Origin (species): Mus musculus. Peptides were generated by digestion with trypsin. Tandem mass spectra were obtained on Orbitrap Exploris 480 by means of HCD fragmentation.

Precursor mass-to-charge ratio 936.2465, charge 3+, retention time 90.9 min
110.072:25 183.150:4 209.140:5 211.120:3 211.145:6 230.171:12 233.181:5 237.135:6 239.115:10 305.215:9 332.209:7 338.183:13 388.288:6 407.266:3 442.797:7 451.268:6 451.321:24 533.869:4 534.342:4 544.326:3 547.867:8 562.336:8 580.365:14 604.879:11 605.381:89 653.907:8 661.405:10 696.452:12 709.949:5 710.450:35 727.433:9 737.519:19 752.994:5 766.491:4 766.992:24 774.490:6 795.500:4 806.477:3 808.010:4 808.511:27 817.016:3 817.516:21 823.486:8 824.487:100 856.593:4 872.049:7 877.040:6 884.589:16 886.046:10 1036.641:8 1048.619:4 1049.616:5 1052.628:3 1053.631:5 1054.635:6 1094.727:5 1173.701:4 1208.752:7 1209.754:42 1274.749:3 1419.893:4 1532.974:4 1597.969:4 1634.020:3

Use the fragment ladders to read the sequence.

Precursor m/z = 936.2465, charge = 3+, neutral mass = 2805.718 Da.

y series, C-terminal residue first, counted from water plus a proton (19.018):
y1 451.321: +432.303 = K(+304.21)
y2 580.365: +129.044 = E
y3 727.433: +147.068 = F
y4 824.487: +97.054 = P
y6 1036.641: +212.154 = possibly L/I + V
y7 1173.701: +137.060 = H
y8 1274.749: +101.048 = T
y? 1597.969: +323.220 = unidentified residues
From the final y ion to the full peptide (MH+): 1208.76 = unidentified residues

b series read N-terminus first; origin at a proton (1.007):
b1 737.519: +736.512 = K(+304.21) with the terminal +304.21
b2 884.589: +147.070 = F
b4 1094.727: +210.138 = possibly L/I + P
b5 1209.754: +115.027 = D
b7 1419.893: +210.139 = possibly L/I + P
b8 1532.974: +113.081 = L/I
b9 1634.020: +101.046 = T

Reading, N- to C-terminus: (tmtpro)-K(tmtpro)F[210.138]D[210.139]LTH[212.154]PFEK(tmtpro) (unresolved stretches are given as masses). Mass does not tell L from I, so L stands for either.

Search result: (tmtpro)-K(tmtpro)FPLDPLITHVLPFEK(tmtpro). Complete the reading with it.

The gap of 210.138 is PL, calculated 210.137.
The gap of 210.139 is PL, calculated 210.137.
The gap of 212.154 is VL, calculated 212.152.
Whole peptide: calculated 2805.698 Da, measured 2805.718.

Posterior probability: 0.99
Annotation: 451.321 [y1 +K(tmtpro)] | 580.365 [y2 +E] | 727.433 [y3 +F] | 824.487 [y4 +P] | 1036.641 [y6 +VL] | 1173.701 [y7 +H] | 1274.749 [y8 +T] | 1597.969 [y11 +PLI] | 737.519 [b1 +(tmtpro)-K(tmtpro)] | 884.589 [b2 +F] | 442.797 [b2²⁺] | 1094.727 [b4 +PL] | 547.867 [b4²⁺] | 1209.754 [b5 +D] | 605.381 [b5²⁺] | 653.907 [b6²⁺ +P] | 1419.893 [b7 +L] | 710.450 [b7²⁺] | 1532.974 [b8 +I] | 766.992 [b8²⁺] | 1634.020 [b9 +T] | 817.516 [b9²⁺] | 886.046 [b10²⁺ +H] | 806.477 [y4-H2O] | 808.511 [b9-H2O²⁺] | 877.040 [b10-H2O²⁺] | 856.593 [a2] | 183.150 [PL-CO internal] | 209.140 [HV-CO internal] | 211.120 [TH-CO internal] | 211.145 [PL internal] | 237.135 [HV internal] | 239.115 [TH internal] | 338.183 [THV internal] | 451.268 [ITHV internal] | 562.336 [PLITH internal] | 661.405 [PLITHV internal] | 110.072 [imm(H)] | 305.215 [cleaved tag]